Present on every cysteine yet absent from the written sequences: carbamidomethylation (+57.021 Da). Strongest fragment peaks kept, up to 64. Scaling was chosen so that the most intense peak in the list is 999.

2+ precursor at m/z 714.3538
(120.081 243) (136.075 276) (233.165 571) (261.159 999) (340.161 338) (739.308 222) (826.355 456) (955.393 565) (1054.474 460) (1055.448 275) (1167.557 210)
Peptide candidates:
1. LFIVESN(deam)SSSSTR - 0.75
Measured neutral mass: 1426.693 Da
Peak identities: 120.081 immonium F | 233.165 a2 | 261.159 b2 | 739.308 y7 | 826.355 y8 | 955.393 y9 | 1054.474 y10 | 1167.557 y11

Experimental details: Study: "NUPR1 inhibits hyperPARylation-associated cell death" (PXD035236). Organism of origin: Homo sapiens. Sample conditions: strain: MiaPaCa-2; material: cell lysate immunoprecipitate; genotype: GFP-NUPR1 overexpression; treatment: glucose starvation; time: 24 h; extract: anti-GFP immunoprecipitation (GFP-Trap). Peptides were produced with trypsin as the protease. Recorded with HCD fragmentation (instrument: Q Exactive Plus).